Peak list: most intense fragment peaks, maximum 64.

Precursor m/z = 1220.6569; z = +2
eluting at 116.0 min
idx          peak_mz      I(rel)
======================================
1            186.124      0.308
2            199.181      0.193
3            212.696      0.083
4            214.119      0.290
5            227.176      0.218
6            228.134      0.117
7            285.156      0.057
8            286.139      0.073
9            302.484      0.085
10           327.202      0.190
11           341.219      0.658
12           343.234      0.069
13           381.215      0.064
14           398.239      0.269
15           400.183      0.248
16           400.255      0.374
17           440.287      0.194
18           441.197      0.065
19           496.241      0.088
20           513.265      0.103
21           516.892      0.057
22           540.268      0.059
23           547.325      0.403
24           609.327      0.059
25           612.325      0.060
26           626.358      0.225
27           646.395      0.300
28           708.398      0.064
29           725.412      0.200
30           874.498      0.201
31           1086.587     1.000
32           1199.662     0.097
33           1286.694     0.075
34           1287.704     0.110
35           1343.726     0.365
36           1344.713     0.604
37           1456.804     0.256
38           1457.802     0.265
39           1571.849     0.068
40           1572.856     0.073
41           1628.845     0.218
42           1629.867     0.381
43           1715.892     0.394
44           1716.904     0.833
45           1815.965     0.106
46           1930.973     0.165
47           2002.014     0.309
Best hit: ILNVADVSGDLGSLPDVEVFGPVK
Estimated confidence: weak
Alternative assignments: ILNVADVSGDIGSLPDVEVFGPVK (weak)
Measured neutral mass: 2439.299 Da
Peak annotations (best match): 343.234 [y3], 400.255 [y4], 547.325 [y5], 646.395 [y6], 874.498 [y8], 1086.587 [y10], 1199.662 [y11], 1286.694 [y12], 1343.726 [y13], 1456.804 [y14], 1571.849 [y15], 1628.845 [y16], 1715.892 [y17], 227.176 [b2], 341.219 [b3], 440.287 [b4], 626.358 [b6], 725.412 [b7], 609.327 [b6-NH3], 708.398 [b7-NH3], 199.181 [a2], 186.124 [internal-NV-CO], 214.119 [internal-NV], 228.134 [internal-LN], 285.156 [internal-NVA], 286.139 [internal-VAD], 327.202 [internal-LNV], 398.239 [internal-LNVA], 400.183 [internal-NVAD], 441.197 [internal-PDVE], 540.268 [internal-PDVEV], 1287.704 [y12 isotope], 1457.802 [y14 isotope], 1572.856 [y15 isotope]

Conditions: The material is from Microbacterium sp. Peptides were produced with trypsin as the protease. The experiment used Q Exactive HF as its mass spectrometer.